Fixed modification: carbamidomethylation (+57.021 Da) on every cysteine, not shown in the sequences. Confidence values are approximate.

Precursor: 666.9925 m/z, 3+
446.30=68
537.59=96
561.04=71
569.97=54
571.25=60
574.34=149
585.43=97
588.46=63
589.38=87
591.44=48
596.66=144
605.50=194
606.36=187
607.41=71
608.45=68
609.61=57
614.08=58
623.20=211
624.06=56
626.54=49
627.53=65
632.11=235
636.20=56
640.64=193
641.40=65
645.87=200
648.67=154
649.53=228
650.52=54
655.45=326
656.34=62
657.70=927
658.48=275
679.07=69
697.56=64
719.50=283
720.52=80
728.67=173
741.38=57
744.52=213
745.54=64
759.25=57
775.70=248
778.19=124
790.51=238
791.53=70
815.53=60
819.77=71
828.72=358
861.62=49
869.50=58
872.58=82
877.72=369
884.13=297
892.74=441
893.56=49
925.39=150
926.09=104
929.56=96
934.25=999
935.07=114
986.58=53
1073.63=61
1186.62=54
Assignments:
934.25 → b17 2+
892.74 → y16 2+
877.72 → b16 2+
828.72 → y15 2+
719.50 → y6
775.70 → b14 2+
790.51 → y7
632.11 → b12-H2O 2+
623.20 → b17 3+
605.50 → b11 2+
728.67 → y13 2+
778.19 → y14 2+
585.43 → b16 3+
720.52 → y6 isotope
791.53 → y7 isotope
679.07 → y12 2+
697.56 → b13 2+
569.97 → b10 2+
861.62 → y8
ID: TNQTVVHEDNAAIRGM[Oxidation]IN
Conf.: 99%
Other candidates: none
Modifications: oxidation on M16 | Calculated monoisotopic mass: 1997.9589 Da | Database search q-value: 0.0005 | Taxon: Bacillus subtilis | Neutral mass: 1997.956 Da | Residues whose order the peaks leave open: T1-N2, H7-N10, G15-M16

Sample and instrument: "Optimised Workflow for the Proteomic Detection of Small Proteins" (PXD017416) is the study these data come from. Organism of origin: Bacillus subtilis subsp. subtilis str. 168. Protease: trypsin. Dissociation method: CID. Fragment tolerance: 0.5 m/z.